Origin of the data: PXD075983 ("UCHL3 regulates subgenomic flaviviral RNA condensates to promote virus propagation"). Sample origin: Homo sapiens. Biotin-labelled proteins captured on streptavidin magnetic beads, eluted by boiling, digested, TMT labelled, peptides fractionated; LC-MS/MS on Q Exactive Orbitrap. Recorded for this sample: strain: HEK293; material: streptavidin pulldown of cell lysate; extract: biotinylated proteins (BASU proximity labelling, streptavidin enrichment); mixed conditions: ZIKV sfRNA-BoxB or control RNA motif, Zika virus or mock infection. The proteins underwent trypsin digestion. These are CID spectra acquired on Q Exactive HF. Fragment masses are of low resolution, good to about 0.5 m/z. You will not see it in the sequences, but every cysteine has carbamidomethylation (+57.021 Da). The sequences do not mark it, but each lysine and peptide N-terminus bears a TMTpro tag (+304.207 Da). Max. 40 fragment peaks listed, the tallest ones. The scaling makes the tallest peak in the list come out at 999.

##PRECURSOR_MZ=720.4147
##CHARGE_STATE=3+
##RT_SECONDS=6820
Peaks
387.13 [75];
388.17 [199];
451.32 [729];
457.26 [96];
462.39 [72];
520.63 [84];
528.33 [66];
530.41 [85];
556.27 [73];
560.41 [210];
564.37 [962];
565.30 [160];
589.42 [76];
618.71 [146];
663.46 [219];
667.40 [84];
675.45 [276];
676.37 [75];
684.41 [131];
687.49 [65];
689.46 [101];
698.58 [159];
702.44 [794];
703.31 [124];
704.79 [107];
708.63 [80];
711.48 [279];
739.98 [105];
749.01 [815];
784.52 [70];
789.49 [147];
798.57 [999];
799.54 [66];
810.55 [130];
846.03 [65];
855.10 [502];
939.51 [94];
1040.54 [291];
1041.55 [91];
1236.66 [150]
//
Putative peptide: TM(ox)TGLDTPVLM(ox)VIK
Reliability: 0.99
Mods: oxidation on M2 and oxidation on M11
Elemental formula: C83[13C]14H169N17[15N]4O28S2
Bond coverage: 8 of 13
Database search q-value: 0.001
Protein: Oxidation resistance protein 1 (OXR1, Q8N573)
Taxon: Homo sapiens
Fragment annotation: 451.32 is y1; 564.37 is y2; 663.46 is y3; 810.55 is y4; 462.39 is y5^2; 711.48 is b4; 939.51 is b6; 1040.54 is b7; 520.63 is b7^2; 1236.66 is b9; 618.71 is b9^2; 675.45 is b10^2; 749.01 is b11^2; 798.57 is b12^2; 855.10 is b13^2; 739.98 is b11-H2O^2; 789.49 is b12-H2O^2; 846.03 is b13-H2O^2; 560.41 is y7^2 or b8-H2O^2; 565.30 is y2 M+1; 1041.55 is b7 M+1